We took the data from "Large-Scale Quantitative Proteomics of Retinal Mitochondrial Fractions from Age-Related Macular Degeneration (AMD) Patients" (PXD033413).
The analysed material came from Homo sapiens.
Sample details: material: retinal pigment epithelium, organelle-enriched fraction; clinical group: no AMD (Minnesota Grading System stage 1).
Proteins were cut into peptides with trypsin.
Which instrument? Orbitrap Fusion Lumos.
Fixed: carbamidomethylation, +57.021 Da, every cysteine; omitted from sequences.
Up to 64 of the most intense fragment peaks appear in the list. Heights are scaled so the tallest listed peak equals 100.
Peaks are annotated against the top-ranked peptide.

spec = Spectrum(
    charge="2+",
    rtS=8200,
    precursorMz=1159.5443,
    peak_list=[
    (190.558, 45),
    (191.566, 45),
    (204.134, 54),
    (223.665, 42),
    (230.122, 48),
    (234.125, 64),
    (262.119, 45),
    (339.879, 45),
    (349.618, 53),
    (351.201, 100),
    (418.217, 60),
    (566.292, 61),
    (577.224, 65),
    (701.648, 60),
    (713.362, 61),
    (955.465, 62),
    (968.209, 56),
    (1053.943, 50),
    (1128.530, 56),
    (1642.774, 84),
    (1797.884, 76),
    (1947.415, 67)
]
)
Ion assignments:
204.134  y2+
351.201  y3+
566.292  y5+
713.362  y6+
1642.774  y14+
262.119  b2+
577.224  b5+
234.125  a2+
Possible sequences: {"NFGEEVDDESLKELFSQFGK": "good"}
Formula: C103H152N24O37; Error: -0.4 ppm; Backbone bonds with an ion: 7 of 19; Source protein: Polyadenylate-binding protein 4 (PABPC4, Q13310); Measured neutral mass: 2317.074 Da; Order not fixed by the main ion series: N1-F2, G3-E5, D7-L14, S16-Q17, G19-K20